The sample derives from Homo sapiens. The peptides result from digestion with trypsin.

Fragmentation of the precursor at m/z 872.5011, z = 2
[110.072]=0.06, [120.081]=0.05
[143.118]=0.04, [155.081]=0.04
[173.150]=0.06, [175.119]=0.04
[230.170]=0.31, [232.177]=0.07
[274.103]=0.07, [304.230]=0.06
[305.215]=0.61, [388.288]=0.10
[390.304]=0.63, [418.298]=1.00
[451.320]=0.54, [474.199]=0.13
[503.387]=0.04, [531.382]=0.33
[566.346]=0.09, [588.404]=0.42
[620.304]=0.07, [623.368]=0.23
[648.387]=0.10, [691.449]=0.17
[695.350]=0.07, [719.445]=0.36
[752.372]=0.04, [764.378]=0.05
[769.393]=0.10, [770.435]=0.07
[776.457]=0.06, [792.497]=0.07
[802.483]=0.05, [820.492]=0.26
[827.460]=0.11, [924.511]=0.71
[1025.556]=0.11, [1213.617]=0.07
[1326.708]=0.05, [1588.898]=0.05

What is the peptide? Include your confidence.
#1 [+304.2071]-ILGMTPGFGDK[+304.2071], probability 0.99

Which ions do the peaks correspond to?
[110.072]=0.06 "?", [120.081]=0.05 "Imm-F"
[143.118]=0.04 "?", [155.081]=0.04 "internal PG"
[173.150]=0.06 "?", [175.119]=0.04 "?"
[230.170]=0.31 "?", [232.177]=0.07 "?"
[274.103]=0.07 "?", [304.230]=0.06 "?"
[305.215]=0.61 "cleaved tag", [388.288]=0.10 "?"
[390.304]=0.63 "a1", [418.298]=1.00 "b1"
[451.320]=0.54 "y1", [474.199]=0.13 "internal PGFGD"
[503.387]=0.04 "a2", [531.382]=0.33 "b2"
[566.346]=0.09 "y2", [588.404]=0.42 "b3"
[620.304]=0.07 "?", [623.368]=0.23 "y3"
[648.387]=0.10 "?", [691.449]=0.17 "a4"
[695.350]=0.07 "?", [719.445]=0.36 "b4"
[752.372]=0.04 "?", [764.378]=0.05 "?"
[769.393]=0.10 "?", [770.435]=0.07 "y4"
[776.457]=0.06 "?", [792.497]=0.07 "a5"
[802.483]=0.05 "b5-H2O", [820.492]=0.26 "b5"
[827.460]=0.11 "y5", [924.511]=0.71 "y6"
[1025.556]=0.11 "y7", [1213.617]=0.07 "y9"
[1326.708]=0.05 "y10", [1588.898]=0.05 "?"

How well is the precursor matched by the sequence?
Since the calculated m/z is 872.5016, the error works out to -0.6 ppm.

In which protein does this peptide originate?
Glutamate dehydrogenase 1, mitochondrial (GLUD1, P00367), residues 292 to 302.

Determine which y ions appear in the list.
y1, y2, y3, y4, y5, y6, y7, y9 and y10.